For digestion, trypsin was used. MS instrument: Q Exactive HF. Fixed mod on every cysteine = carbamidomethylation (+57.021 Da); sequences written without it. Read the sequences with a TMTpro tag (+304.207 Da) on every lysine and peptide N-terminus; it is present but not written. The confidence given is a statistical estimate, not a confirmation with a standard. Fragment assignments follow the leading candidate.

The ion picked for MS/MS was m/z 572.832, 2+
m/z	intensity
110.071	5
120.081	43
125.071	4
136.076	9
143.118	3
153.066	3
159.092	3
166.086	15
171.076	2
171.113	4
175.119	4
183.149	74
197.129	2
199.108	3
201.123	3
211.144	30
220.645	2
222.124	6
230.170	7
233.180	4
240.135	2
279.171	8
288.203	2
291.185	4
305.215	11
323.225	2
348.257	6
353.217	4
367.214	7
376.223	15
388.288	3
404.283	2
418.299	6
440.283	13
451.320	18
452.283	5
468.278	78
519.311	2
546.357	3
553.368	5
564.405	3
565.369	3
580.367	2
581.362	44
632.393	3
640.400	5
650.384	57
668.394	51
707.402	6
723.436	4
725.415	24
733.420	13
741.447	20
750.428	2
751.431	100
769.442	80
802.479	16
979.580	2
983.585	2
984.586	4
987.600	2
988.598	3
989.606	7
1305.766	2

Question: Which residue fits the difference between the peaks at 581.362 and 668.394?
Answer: Observed difference: 87.032. Matching residue: serine (S). Residue mass: 87.032.

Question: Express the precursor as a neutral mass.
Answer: The m/z less the proton mass (1.00728), all multiplied by 2, is 1143.649 Da.

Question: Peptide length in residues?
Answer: The peptide has 7 residues.

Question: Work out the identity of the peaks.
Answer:
166.086 y1 +F
279.171 y2 +I
376.223 y3 +P
468.278 b1 +Y
581.362 b2 +L
668.394 b3 +S
769.442 b4 +T
979.580 b6 +PI
650.384 b3-H2O
751.431 b4-H2O
440.283 a1
553.368 a2
640.400 a3
741.447 a4
171.113 TP-CO internal
183.149 PI-CO internal
199.108 TP internal
201.123 LS internal
211.144 PI internal
120.081 F immonium
136.076 Y immonium
305.215 tag ion

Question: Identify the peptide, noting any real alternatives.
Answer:
1) YLSTPIF (confident, 99%)